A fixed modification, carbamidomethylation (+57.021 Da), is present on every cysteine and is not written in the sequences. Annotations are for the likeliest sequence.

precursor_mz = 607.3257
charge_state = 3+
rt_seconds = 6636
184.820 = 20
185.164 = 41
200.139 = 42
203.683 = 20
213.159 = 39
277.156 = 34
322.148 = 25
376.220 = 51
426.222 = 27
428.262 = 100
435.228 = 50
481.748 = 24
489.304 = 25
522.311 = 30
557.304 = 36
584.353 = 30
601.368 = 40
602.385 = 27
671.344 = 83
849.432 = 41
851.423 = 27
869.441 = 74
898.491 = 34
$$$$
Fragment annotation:
- y4, 428.262
- y5 +E, 557.304
- y6 +N, 671.344
- y8 +PT, 869.441
- y8++, 435.228
- b2 +VL, 213.159
- b3 +Y, 376.220
- b4 +L, 489.304
- b5 +L, 602.385
- y8-H2O, 851.423
- y8-H2O++, 426.222
- a2, 185.164
Ranking: {"VLYLLSFDPTNEPVGR": "99%"}
Formula: C84H130N20O25
Bond coverage: 8 of 15
Order not fixed by the main ion series: V1-L2, S6-D8, P9-T10, P13-R16

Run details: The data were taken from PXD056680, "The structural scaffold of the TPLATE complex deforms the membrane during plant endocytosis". Sampled organism(s): Arabidopsis thaliana. Enzyme: trypsin.